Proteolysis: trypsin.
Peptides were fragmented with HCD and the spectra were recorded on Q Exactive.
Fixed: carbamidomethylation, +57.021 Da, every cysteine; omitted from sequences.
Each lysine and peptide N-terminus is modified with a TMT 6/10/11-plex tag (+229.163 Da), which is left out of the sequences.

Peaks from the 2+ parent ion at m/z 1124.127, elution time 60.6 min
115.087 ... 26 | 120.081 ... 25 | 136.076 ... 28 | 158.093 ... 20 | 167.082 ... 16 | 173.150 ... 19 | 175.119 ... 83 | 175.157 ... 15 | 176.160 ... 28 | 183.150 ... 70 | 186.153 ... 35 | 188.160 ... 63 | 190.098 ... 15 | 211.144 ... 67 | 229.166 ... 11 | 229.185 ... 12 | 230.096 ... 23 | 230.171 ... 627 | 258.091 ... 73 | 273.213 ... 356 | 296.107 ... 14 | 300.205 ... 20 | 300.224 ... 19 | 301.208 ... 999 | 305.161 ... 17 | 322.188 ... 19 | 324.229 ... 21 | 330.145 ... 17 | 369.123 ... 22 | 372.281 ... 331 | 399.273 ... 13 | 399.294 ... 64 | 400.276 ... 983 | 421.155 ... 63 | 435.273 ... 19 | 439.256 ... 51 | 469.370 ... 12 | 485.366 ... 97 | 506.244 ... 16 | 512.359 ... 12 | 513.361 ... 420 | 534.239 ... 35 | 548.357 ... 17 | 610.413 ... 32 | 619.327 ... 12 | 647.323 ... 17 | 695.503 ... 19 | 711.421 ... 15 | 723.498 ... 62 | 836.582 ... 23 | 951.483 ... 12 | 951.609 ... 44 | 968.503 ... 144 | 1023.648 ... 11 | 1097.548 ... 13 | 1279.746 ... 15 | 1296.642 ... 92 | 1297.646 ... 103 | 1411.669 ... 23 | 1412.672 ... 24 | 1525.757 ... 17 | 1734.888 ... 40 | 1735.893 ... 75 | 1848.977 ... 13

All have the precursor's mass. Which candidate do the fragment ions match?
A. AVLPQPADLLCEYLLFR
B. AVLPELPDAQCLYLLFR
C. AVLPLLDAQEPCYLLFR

Candidate C. b and y ion matches: 10 for A, 10 for B and 18 for C.

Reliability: 0.99
Peak assignments: Imm-F at 120.081, Imm-Y at 136.076, y1-NH3+ at 158.093, y1+ at 175.119, LP-CO internal at 183.150, LP internal at 211.144, PC-CO internal at 230.096, cleaved tag at 230.171, PC internal at 258.091, a1+ at 273.213, b1+ at 301.208, y2-NH3+ at 305.161, y2+ at 322.188, LPL internal at 324.229, a2+ at 372.281, b2+ at 400.276, PCY internal at 421.155, y3+ at 435.273, PLLD internal at 439.256, a3+ at 485.366, b3+ at 513.361, PCYL internal at 534.239, y4+ at 548.357, b4+ at 610.413, PCYLL internal at 647.323, a5+ at 695.503, y5+ at 711.421, b5+ at 723.498, b6+ at 836.582, y7-NH3+ at 951.483, b7+ at 951.609, y7+ at 968.503, y8+ at 1097.548, b10+ at 1279.746, y10+ at 1296.642, y10+ iso1 at 1297.646, y11+ at 1411.669, y11+ iso1 at 1412.672, y14+ at 1734.888, y14+ iso1 at 1735.893